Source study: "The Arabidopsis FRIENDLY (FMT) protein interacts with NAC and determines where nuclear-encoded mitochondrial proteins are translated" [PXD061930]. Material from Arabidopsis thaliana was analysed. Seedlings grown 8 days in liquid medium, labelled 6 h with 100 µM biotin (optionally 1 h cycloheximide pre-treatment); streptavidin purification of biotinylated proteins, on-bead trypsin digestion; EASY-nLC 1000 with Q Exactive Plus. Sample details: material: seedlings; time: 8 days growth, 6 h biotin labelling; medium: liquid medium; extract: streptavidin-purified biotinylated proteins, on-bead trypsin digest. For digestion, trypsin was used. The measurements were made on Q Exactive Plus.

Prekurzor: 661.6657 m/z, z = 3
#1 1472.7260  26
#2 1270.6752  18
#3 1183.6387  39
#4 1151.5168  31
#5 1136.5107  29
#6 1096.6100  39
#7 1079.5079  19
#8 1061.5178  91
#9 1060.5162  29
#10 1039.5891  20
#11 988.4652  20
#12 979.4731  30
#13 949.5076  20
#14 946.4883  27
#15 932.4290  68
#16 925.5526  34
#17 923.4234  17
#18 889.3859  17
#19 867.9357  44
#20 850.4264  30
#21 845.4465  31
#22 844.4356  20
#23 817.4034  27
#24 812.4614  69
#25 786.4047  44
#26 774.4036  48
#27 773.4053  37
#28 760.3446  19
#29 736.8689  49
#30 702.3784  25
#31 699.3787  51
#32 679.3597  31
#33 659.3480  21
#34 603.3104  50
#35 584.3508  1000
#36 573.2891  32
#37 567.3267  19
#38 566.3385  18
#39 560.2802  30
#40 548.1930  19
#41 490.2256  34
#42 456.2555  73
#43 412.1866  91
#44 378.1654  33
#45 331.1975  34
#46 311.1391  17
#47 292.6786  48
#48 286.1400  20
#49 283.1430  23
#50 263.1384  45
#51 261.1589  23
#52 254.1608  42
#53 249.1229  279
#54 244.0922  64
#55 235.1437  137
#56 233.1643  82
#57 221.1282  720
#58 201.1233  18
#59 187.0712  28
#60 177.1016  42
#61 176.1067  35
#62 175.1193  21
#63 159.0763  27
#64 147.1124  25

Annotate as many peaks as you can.
y1 +K (147.1124), y3 +PS (331.1975), y5 +PR (584.3508), y5^2 (292.6786), y6 +D (699.3787), y7 +L (812.4614), y8 +I (925.5526), y9 +N (1039.5891), y10 +G (1096.6100), y11 +S (1183.6387), y12 +S (1270.6752), y13^2 +S (679.3597), y14 +N[+0.9840] (1472.7260), y14^2 (736.8689), y15^2 +V (786.4047), y16^2 +Y (867.9357), b2 +TF (249.1229), b3 +Y (412.1866), y5-18 (566.3385), y5-17 (567.3267), a2 (221.1282), int YV-28 (235.1437), int PR (254.1608), int YV (263.1384), int FY-28 (283.1430), int FY (311.1391), int YVN[+0.9840] (378.1654)

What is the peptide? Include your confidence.
TFYVN[+0.9840]SSSGNILDPRPSK
Confidence in the match: 99%
Close rivals: none found

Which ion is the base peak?
m/z 584.3508, ion y5, the last 5 residues (PRPSK), charge 1+.

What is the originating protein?
Clustered mitochondria protein (FMT, F4J5S1), residues 312 to 329; it is shared, with other genes numbering 5.

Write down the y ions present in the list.
y1, y3, y5, y6, y7, y8, y9, y10, y11, y12, y13, y14, y15 and y16.